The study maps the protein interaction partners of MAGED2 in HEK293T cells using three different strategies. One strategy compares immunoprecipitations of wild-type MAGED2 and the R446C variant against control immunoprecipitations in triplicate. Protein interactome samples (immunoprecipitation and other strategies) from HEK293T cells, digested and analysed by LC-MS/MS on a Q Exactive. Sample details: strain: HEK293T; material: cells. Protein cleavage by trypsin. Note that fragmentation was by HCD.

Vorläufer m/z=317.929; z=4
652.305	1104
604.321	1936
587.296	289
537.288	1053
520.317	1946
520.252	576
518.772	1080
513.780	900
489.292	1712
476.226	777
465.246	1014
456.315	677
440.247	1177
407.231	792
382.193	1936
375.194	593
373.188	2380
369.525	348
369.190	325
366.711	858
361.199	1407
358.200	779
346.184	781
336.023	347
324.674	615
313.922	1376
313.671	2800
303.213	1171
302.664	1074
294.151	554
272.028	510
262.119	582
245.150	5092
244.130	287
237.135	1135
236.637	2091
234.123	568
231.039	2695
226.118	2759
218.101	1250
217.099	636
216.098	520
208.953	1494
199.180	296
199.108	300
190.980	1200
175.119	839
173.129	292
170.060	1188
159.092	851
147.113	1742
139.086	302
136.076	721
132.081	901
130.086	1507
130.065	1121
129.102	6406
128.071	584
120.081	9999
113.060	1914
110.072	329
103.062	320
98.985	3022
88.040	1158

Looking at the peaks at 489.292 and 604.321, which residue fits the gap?
The spacing comes out at 115.029. That corresponds to aspartate (D), residue mass 115.027.

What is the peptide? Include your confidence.
1. KNFFKDWRK 99%

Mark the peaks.
147.11 (y1) | 303.21 (y2) | 489.29 (y3) | 245.15 (y3++) | 604.32 (y4) | 302.66 (y4++) | 366.71 (y5++) | 440.25 (y6++) | 513.78 (y7++) | 537.29 (b4) | 129.10 (y1-H2O) | 130.09 (y1-NH3) | 236.64 (y3-NH3++) | 587.30 (y4-NH3) | 294.15 (y4-NH3++) | 358.20 (y5-NH3++) | 226.12 (b2-NH3) | 373.19 (b3-NH3) | 520.25 (b4-NH3) | 382.19 (b6-NH3++) | 313.67 (precursor-NH3++++) | 234.12 (int. NF-CO) | 244.13 (int. KD) | 262.12 (int. NF) | 88.04 (imm. D) | 120.08 (imm. F) | 159.09 (imm. W) | 313.92 (precursor-NH3++++ 13C)

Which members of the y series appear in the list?
y1, y2, y3, y4, y5, y6 and y7.